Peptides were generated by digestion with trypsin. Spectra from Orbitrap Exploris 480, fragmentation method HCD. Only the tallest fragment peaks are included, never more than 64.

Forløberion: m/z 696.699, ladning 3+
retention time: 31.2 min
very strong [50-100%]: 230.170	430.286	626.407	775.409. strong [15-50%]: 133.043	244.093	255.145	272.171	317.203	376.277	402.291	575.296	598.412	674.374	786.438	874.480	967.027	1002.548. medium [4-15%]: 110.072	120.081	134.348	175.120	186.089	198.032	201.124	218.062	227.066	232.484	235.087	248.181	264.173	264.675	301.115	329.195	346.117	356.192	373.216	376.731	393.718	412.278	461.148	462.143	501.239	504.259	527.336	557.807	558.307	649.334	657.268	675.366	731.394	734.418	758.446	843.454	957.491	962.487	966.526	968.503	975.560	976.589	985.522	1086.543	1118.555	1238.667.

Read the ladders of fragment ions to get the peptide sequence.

Precursor at m/z 696.699 and 3+, hence neutral mass 2087.075 Da.

y ladder, read from the C-terminal end, beginning with water plus a proton (19.018):
y1 175.120: +156.102 = R
y2 272.171: +97.051 = P
y3 373.216: +101.045 = T
y4 504.259: +131.043 = M
y5 575.296: +71.037 = A
y6 674.374: +99.078 = V
y7 775.409: +101.035 = T
y8 874.480: +99.071 = V
y9 1002.548: +128.068 = Q
Spacing between the final y ion and MH+: 1085.53 = residues not identified by this step

Here is the b series, read from the N-terminus and starting from a proton (1.007):
b1 317.203: +316.196 = S with the terminal +229.16
b2 430.286: +113.083 = L/I
b3 527.336: +97.050 = P
b4 626.407: +99.071 = V
b5 786.438: +160.031 = C(+57.02)
b6 843.454: +57.016 = G
b8 1086.543: +243.089 = a mass that would fit D + Q, or E + N, or G + W

Together the steps give (+229.16)-SLPVC(+57.02)G{243.089}QVTVAMTPR, with each open stretch written as its mass. Mass does not tell L from I, so L stands for either.

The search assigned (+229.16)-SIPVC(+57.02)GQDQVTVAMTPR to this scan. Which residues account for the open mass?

243.089: QD, 243.086 by calculation
Whole peptide: calculated 2087.071 Da, measured 2087.075.

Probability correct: 0.99
Fragment annotation: 133.043 -> imm C(cam), 175.120 -> y1, 186.089 -> int. GQ, 201.124 -> int. VT, 230.170 -> tag ion, 244.093 -> int. QD, 255.145 -> y2-NH3, 272.171 -> y2, 301.115 -> int. GQD, 317.203 -> b1, 346.117 -> int. C(+57.02)GQ, 356.192 -> y3-NH3, 373.216 -> y3, 402.291 -> a2, 412.278 -> b2-H2O, 430.286 -> b2, 461.148 -> int. C(+57.02)GQD, 504.259 -> y4, 527.336 -> b3, 575.296 -> y5, 598.412 -> a4, 626.407 -> b4, 657.268 -> int. PVC(+57.02)GQD, 674.374 -> y6, 758.446 -> a5, 775.409 -> y7, 786.438 -> b5, 843.454 -> b6, 874.480 -> y8, 985.522 -> y9-NH3, 1002.548 -> y9, 1086.543 -> b8